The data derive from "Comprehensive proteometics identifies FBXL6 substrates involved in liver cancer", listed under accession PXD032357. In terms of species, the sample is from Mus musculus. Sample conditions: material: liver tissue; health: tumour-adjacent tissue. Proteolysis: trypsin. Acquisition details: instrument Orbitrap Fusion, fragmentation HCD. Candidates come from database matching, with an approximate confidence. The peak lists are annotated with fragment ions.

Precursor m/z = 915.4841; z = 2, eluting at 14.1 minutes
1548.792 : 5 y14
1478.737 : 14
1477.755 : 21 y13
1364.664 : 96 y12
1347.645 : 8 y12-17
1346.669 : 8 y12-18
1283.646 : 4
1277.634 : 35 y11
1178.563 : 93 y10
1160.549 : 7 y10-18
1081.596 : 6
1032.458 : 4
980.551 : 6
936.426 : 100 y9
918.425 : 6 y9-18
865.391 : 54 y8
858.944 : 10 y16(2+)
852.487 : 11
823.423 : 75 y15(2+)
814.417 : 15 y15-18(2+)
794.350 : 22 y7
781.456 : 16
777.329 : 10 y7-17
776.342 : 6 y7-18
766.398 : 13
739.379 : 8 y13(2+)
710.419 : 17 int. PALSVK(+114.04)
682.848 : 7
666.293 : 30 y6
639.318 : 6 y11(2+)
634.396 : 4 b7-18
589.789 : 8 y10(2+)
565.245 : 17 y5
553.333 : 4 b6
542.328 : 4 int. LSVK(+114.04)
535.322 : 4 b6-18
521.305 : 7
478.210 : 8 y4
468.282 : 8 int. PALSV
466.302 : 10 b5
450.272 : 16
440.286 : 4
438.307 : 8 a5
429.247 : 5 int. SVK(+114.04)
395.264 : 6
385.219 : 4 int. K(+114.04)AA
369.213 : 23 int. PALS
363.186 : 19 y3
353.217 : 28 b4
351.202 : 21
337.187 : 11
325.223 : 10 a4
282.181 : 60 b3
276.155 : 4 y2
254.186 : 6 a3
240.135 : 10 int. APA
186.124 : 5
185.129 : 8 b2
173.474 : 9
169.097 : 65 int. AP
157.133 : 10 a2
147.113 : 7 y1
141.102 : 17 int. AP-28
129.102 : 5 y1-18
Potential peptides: {"LAPALSVK(+114.04)AAQTSDSEK": 0.99}
Precursor mass error: +0.3 ppm | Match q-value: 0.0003 | Source protein: Transaldolase (Taldo1, Q93092) | Residues: 270-286 | Organism: Mus musculus | Precursor neutral mass: 1828.954 Da | Residues whose order the peaks leave open: none